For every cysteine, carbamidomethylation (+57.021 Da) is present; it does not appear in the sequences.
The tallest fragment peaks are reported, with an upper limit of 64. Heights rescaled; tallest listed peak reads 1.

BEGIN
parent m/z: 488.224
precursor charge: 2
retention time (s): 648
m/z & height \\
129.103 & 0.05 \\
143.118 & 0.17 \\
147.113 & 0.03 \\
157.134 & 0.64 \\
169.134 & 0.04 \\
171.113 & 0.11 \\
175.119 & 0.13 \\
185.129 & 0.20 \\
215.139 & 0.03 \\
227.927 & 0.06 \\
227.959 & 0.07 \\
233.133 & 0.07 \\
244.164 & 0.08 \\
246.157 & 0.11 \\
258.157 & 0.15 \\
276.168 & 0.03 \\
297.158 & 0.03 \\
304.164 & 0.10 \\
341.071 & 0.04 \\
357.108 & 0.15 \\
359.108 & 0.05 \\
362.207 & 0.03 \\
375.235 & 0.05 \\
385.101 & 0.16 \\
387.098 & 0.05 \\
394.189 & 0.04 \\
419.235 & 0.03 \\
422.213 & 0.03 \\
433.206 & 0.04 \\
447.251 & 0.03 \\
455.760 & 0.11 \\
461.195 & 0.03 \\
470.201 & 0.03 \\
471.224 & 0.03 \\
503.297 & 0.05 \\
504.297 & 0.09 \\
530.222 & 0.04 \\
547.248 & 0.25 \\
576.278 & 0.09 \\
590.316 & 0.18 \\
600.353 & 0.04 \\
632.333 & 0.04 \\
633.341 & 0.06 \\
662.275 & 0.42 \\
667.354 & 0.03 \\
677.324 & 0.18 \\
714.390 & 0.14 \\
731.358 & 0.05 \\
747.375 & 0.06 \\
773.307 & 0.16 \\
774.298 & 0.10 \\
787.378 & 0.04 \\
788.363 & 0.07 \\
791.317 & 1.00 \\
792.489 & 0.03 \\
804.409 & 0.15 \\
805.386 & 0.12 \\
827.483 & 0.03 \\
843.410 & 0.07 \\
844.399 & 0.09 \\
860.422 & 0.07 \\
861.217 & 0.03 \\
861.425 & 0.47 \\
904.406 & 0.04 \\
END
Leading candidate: ALEDNEER [99%]
Modified residues: none
Chemical formula: C38H62N12O18
Monoisotopic mass: 974.4305 Da
Intensity explained: 43%
Precursor neutral mass: 974.433 Da
Residues the ladder does not order: none
Annotated peaks: 175.119 [y1] | 304.164 [y2] | 433.206 [y3] | 547.248 [y4] | 662.275 [y5] | 791.317 [y6] | 904.406 [y7] | 185.129 [b2] | 530.222 [y4-NH3] | 773.307 [y6-H2O] | 774.298 [y6-NH3] | 157.134 [a2]

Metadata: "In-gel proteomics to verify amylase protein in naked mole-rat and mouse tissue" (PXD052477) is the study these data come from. Species listed for the study: Mus musculus and Heterocephalus glaber. Sample conditions: extract: in-gel tryptic digest. enzyme=trypsin. How were the spectra acquired? On Orbitrap Exploris 480, using HCD.